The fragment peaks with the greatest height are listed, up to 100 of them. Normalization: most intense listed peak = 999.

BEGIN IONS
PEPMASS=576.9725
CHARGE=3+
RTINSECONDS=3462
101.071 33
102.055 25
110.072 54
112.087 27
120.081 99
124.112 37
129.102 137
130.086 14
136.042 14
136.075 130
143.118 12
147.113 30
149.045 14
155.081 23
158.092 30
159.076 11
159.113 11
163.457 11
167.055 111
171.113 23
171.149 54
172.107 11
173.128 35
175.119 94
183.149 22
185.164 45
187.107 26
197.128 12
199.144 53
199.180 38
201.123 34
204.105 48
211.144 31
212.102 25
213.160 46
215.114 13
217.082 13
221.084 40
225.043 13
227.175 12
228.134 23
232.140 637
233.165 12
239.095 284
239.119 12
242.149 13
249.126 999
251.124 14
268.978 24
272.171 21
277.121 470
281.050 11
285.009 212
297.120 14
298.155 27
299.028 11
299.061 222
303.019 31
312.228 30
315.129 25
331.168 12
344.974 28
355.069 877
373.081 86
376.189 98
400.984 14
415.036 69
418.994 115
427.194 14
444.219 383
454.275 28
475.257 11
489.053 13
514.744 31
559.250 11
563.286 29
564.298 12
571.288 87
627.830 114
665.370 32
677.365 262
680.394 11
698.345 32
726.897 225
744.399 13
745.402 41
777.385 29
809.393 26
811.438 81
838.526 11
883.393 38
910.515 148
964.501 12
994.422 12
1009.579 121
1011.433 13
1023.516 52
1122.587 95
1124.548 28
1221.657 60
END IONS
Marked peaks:
y1 +R: 175.12
y2 +G: 232.14
y4 +PD: 444.22
y5 +D: 559.25
y9(2+): 514.74
y10(2+) +L: 571.29
y11(2+) +L: 627.83
y12(2+) +V: 677.37
y13(2+) +V: 726.90
b2 +M[Dioxidation]L: 277.12
b3 +V: 376.19
b4 +V: 475.26
y1-NH3: 158.09
y2-NH3: 215.11
y4-NH3: 427.19
y8-NH3: 883.39
y10-NH3: 1124.55
a1: 136.04
a2: 249.13
internal VV-CO: 171.15
internal LV-CO: 185.16
internal VV: 199.14
internal LL-CO: 199.18
internal LV: 213.16
internal LL: 227.18
internal LQ: 242.15
internal LVV: 312.23
imm Q: 101.07
imm R-NH3: 112.09
Candidates:
1) M[Dioxidation]LVVLLQANRDPDGR (confidence 0.85)
Modifications: dioxidation on M1
Theoretical neutral mass: 1727.8989 Da
Share of listed intensity explained: 49%
Cleavages seen: 9 of 14
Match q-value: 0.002
Observed mass: 1727.896 Da

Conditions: Organism(s): Sus scrofa domesticus. Sample conditions: strain: primary endometrial cells; material: extracellular vesicles from cell culture medium; medium: DMEM without fetal bovine serum. Digestion of the proteins employed trypsin. Measured on Q Exactive.